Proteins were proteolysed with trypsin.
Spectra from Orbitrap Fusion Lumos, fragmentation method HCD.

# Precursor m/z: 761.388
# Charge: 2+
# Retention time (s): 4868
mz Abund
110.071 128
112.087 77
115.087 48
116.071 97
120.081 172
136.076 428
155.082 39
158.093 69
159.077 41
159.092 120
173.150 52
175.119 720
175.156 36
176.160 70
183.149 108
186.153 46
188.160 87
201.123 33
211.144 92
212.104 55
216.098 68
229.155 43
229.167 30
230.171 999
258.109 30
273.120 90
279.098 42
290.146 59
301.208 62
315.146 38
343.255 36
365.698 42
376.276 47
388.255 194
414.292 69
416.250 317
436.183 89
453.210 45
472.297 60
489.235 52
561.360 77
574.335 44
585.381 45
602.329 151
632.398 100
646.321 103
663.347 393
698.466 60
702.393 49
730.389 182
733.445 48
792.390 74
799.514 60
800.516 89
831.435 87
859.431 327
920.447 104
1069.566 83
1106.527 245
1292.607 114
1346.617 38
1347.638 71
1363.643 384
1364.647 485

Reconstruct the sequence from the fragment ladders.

Given a precursor m/z of 761.388 and a charge of 2+, the neutral mass equals 1520.761 Da.

y ladder as read from the C-terminus, with water plus a proton (19.018) as the base:
y1 175.119: +156.101 = R
y2 290.146: +115.027 = D
y3 453.210: +163.064 = Y
y5 663.347: +210.137 = a gap that could be L/I + P
y6 792.390: +129.043 = E
y7 920.447: +128.057 = Q
y8 1106.527: +186.080 = W
MH+ exceeds the last y ion by 415.24, corresponding to W with the terminal +229.16

b series, read from the N-terminus, starting from a proton (1.007):
b1 416.250: +415.243 = W with the terminal +229.16
b2 602.329: +186.079 = W
b3 730.389: +128.060 = Q
b4 859.431: +129.042 = E
b6 1069.566: +210.135 = a gap that could be L/I + P
Remaining mass between the last b ion and MH+ - H2O: 434.19 = residues not identified by this step

Putting the steps together: (+229.16)-WWQE[210.135]YDR. This is not a full sequence.

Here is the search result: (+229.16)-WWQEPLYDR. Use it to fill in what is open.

Gap 210.135 -> PL (210.137)
Total: 1520.762 Da calculated, 1520.761 Da from the precursor.

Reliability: 0.99
Labelled peaks: 175.119 = y1, 290.146 = y2, 453.210 = y3, 663.347 = y5, 792.390 = y6, 920.447 = y7, 1106.527 = y8, 416.250 = b1, 602.329 = b2, 730.389 = b3, 859.431 = b4, 1069.566 = b6, 158.093 = y1-NH3, 273.120 = y2-NH3, 436.183 = y3-NH3, 646.321 = y5-NH3, 388.255 = a1, 574.335 = a2, 702.393 = a3, 831.435 = a4, 183.149 = int PL-CO, 211.144 = int PL, 258.109 = int QE, 279.098 = int YD, 315.146 = int WQ, 489.235 = int PLYD, 112.087 = immonium R-NH3, 136.076 = immonium Y, 159.092 = immonium W, 230.171 = cleaved tag